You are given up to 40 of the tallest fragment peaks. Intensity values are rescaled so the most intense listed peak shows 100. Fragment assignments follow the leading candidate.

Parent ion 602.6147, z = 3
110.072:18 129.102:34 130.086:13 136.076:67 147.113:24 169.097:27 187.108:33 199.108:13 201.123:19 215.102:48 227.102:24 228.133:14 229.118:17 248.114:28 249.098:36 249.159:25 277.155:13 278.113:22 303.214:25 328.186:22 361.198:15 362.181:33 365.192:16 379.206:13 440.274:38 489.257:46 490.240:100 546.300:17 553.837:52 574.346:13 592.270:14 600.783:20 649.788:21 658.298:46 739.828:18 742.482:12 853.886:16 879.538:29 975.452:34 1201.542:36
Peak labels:
147.113 → y1
303.214 → y2
546.300 → y4
975.452 → y8
1201.542 → y10
658.298 → y11^2
739.828 → y12^2
853.886 → y14^2
215.102 → b2
328.186 → b3
129.102 → y1-H2O
130.086 → y1-NH3
592.270 → y10-H2O^2
649.788 → y11-NH3^2
187.108 → a2
136.076 → imm Y
Call: VDLYNPEGQ(+0.98)QDQDRK
Certainty: possible
Alternatives: VDLYNPEGQQ(+0.98)DQDRK [possible]
Source protein: A-kinase anchor protein 4 (AKAP4, Q5JQC9)
Position in protein: 26-40
Precursor neutral mass: 1804.822 Da

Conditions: The sample was obtained from Homo sapiens. Experimental condition: material: ejaculated spermatozoa. The digesting enzyme was trypsin. Method used for fragmentation: HCD.